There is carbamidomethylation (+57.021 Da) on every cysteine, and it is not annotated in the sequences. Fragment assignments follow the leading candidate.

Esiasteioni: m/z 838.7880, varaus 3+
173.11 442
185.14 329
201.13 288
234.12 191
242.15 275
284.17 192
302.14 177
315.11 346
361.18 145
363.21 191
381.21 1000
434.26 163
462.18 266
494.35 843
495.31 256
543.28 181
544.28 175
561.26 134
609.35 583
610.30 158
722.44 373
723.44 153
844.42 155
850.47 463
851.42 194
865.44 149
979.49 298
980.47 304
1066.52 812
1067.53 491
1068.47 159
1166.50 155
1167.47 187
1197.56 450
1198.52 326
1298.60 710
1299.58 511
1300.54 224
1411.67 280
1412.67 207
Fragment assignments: y3 381.21, y4 494.35, y9 1066.52, y11 1298.60, y5 609.35, y11 iso1 1299.58, y7 850.47, y10 1197.56, a2 173.11, y6 722.44, b3 315.11, y1 185.14, y10 iso1 1198.52, y8 979.49, b2 201.13, y12 1411.67, b4 462.18, y4 iso1 495.31, y12 iso1 1412.67, y7 iso1 851.42, y2 284.17, y3-H2O 363.21, b5-H2O 543.28, a4 434.26, y5 iso1 610.30, b8-H2O 844.42, y6 iso1 723.44, b5 561.26
Sequences that fit:
- SLNFVSTLLQITMSEQLDLPVR[Label:13C(6)15N(4)] (confident)
Elemental formula: C105[13C]6H186N24[15N]4O35S
Calculated mass: 2513.3439 Da
Precursor mass error: -0.7 ppm
Bond coverage: 16 of 21
Observed mass: 2513.342 Da
Order taken from the database: S1-L2, S6-Q10

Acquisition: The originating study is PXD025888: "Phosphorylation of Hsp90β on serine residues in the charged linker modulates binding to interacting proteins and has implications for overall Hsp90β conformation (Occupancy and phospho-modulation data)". The sample derives from Homo sapiens. Mass spectrometer used: Orbitrap Fusion. Expect fragment mass errors of up to 0.5 m/z.